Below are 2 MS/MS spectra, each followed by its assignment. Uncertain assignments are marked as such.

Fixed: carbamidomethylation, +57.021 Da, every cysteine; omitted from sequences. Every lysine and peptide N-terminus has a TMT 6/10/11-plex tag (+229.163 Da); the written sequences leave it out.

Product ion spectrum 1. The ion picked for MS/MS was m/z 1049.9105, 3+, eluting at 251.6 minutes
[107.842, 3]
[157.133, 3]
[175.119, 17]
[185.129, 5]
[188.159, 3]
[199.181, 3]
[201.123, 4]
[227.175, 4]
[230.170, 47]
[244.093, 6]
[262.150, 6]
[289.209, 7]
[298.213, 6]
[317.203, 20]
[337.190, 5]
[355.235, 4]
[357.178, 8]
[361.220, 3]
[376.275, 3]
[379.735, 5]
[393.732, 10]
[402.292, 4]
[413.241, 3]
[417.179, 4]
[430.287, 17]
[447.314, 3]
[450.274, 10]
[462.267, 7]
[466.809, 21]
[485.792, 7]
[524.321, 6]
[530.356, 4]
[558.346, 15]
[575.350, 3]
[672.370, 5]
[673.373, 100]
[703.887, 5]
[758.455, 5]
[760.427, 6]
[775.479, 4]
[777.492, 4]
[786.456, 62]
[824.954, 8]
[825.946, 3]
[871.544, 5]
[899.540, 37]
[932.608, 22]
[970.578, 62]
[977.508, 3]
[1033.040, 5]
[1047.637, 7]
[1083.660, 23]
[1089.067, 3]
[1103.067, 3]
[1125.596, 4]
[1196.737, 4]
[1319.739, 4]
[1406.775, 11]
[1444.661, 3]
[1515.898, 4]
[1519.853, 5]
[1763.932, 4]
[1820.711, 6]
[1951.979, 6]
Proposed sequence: SLQDIIAILGMDELSE(+14.02)EDKLTVSR - possible; or SLQDIIAILGMDELSEE(+14.02)DKLTVSR - possible
Neutral mass: 3146.710 Da
Peak labels under the best match: y1 = 175.119 | y2 = 262.150 | y3 = 361.220 | y4 = 462.267 | y5 = 575.350 | y6 = 932.608 | y6++ = 466.809 | y7 = 1047.637 | y7++ = 524.321 | y9 = 1319.739 | y10 = 1406.775 | y10++ = 703.887 | y11 = 1519.853 | y11++ = 760.427 | y12++ = 824.954 | y13 = 1763.932 | y15 = 1951.979 | y16++ = 1033.040 | b1 = 317.203 | b2 = 430.287 | b3 = 558.346 | b4 = 673.373 | b5 = 786.456 | b6 = 899.540 | b7 = 970.578 | b8 = 1083.660 | b9 = 1196.737 | a1 = 289.209 | a2 = 402.292 | a3 = 530.356 | a5 = 758.455 | a6 = 871.544 | internal-IA-CO = 157.133 | internal-IA = 185.129 | internal-II-CO = 199.181 | internal-LS = 201.123 | internal-II = 227.175 | internal-QD = 244.093 | internal-IIA = 298.213 | internal-AILG = 355.235 | internal-LQD = 357.178 | internal-DIIA = 413.241 | internal-LGMD = 417.179 | intact tag = 230.170

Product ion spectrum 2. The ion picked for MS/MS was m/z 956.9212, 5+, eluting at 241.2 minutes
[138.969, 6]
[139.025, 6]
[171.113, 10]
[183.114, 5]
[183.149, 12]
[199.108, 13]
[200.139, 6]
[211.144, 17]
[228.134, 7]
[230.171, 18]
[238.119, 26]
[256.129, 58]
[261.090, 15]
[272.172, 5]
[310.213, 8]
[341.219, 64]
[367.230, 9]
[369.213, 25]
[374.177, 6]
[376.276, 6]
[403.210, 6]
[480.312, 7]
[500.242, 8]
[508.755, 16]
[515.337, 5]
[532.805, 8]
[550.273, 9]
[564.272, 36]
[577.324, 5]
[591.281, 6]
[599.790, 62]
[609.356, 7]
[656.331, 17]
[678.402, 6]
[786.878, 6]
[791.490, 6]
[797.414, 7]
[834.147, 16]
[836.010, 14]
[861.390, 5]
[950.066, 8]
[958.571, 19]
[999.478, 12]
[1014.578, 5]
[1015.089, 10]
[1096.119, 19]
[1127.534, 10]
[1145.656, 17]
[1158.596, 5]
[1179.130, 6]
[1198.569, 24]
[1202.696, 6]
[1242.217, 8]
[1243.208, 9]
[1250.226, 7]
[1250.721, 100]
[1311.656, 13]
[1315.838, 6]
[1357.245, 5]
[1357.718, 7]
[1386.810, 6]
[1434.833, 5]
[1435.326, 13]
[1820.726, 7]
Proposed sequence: HLEGMSDQAIMELNLPTGIPIVYELDQNLKPTKPMR selected as M+1 - possible; or HLEGMSDQAIMELN(+0.98)LPTGIPIVYELDQNLKPTKPMR - unlikely
Neutral mass: 4779.570 Da (M+1 peak)
Peak labels under the best match: y3 = 403.210 | y6 = 958.571 | y7 = 1315.838 | y10++ = 836.010 | y12++ = 950.066 | y13++ = 1014.578 | y14++ = 1096.119 | y15++ = 1145.656 | y17++ = 1250.721 | y17+++ = 834.147 | y21++ = 1434.833 | b1 = 367.230 | b2 = 480.312 | b3 = 609.356 | b5 = 797.414 | b7 = 999.478 | b7++ = 500.242 | b8 = 1127.534 | b8++ = 564.272 | b9 = 1198.569 | b9++ = 599.790 | b10 = 1311.656 | b10++ = 656.331 | y17-NH3++ = 1242.217 | b9-NH3++ = 591.281 | internal-GI = 171.113 | internal-LP-CO = 183.149 | internal-PT = 199.108 | internal-LN-CO = 200.139 | internal-LP = 211.144 | internal-LN = 228.134 | internal-PTG-H2O = 238.119 | internal-PTG = 256.129 | internal-ME = 261.090 | internal-PIV = 310.213 | internal-LNL = 341.219 | internal-LPTG = 369.213 | internal-IME = 374.177 | intact tag = 230.171 | y13++ M+1 = 1015.089 | y21++ M+1 = 1435.326

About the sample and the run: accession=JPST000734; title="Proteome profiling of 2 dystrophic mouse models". organism=Mus musculus. Experimental condition: strain: C57BL/6 background; material: tibialis anterior muscle; health: mixed: healthy and Duchenne muscular dystrophy models; time: 80 weeks of age; multiplexed genotypes: wild type, mdx, mdx52 (3 mice each). The peptides come from proteins digested with trypsin. Instrument = Q Exactive; fragmentation = HCD.